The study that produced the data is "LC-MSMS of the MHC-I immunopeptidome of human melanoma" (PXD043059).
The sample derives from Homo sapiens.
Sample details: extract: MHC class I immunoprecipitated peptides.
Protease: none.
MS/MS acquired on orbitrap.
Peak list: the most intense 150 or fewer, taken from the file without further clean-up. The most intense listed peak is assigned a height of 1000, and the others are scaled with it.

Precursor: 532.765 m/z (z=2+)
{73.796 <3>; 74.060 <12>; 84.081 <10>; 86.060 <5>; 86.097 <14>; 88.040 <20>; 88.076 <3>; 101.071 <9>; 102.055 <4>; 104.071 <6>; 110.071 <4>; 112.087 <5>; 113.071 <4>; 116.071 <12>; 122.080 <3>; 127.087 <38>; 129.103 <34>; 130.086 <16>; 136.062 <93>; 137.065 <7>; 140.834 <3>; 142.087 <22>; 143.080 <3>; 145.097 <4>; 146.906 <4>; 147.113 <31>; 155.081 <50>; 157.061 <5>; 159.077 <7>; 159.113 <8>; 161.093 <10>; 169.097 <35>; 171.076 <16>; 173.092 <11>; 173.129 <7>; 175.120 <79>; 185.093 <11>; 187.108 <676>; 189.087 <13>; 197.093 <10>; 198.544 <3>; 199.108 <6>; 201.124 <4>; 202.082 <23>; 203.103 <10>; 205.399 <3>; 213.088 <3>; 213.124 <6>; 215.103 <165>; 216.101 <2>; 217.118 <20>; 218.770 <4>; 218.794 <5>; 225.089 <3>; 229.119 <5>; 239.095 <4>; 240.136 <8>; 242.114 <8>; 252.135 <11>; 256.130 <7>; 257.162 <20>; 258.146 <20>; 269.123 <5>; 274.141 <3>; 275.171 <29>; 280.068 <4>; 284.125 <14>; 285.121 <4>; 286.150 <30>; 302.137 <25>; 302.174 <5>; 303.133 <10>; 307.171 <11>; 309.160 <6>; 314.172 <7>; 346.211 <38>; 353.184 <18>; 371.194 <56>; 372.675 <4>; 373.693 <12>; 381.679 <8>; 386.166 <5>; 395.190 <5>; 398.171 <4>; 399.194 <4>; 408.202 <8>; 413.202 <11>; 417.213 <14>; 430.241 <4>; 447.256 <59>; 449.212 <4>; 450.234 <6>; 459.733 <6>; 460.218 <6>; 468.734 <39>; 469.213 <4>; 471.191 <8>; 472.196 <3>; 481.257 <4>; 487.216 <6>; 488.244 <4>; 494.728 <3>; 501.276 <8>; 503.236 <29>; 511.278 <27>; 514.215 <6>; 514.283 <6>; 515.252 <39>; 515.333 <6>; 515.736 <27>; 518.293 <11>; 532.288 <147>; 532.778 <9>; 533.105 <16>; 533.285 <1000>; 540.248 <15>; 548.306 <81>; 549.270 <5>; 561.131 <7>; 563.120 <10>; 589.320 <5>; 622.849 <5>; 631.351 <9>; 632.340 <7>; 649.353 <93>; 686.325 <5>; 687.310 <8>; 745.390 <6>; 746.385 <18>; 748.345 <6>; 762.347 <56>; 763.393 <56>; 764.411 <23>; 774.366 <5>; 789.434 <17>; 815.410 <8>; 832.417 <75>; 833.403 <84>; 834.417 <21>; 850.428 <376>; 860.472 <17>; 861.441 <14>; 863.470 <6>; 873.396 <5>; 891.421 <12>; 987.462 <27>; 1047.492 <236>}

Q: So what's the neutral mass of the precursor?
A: Take the m/z, subtract 1.00728, multiply what remains by 2, and you get 1063.515 Da.

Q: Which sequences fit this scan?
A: DVSNTTTAQK - 99%

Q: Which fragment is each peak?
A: 147.113 y1, 275.171 y2, 346.211 y3, 447.256 y4, 548.306 y5, 649.353 y6, 763.393 y7, 850.428 y8, 215.103 b2, 302.137 b3, 129.103 y1-H2O, 130.086 y1-NH3, 257.162 y2-H2O, 258.146 y2-NH3, 631.351 y6-H2O, 745.390 y7-H2O, 373.693 y7-NH3^2, 832.417 y8-H2O, 833.403 y8-NH3, 197.093 b2-H2O, 284.125 b3-H2O, 398.171 b4-H2O, 88.040 a1, 187.108 a2, 274.141 a3, 145.097 internal TA-CO, 155.081 internal TA-H2O, 173.092 internal TA, 185.093 internal TT-H2O, 202.082 internal SN, 203.103 internal TT, 285.121 internal SNT-H2O, 303.133 internal SNT, 74.060 immonium T, 84.081 immonium K-NH3, 101.071 immonium Q

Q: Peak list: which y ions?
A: y1, y2, y3, y4, y5, y6, y7 and y8.

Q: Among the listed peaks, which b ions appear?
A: b2 and b3.

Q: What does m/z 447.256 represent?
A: m/z 447.256 corresponds to y4, i.e. the last 4 residues (TAQK), charge 1+.

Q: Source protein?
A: Protein PML (PML, P29590), residues 467 to 476.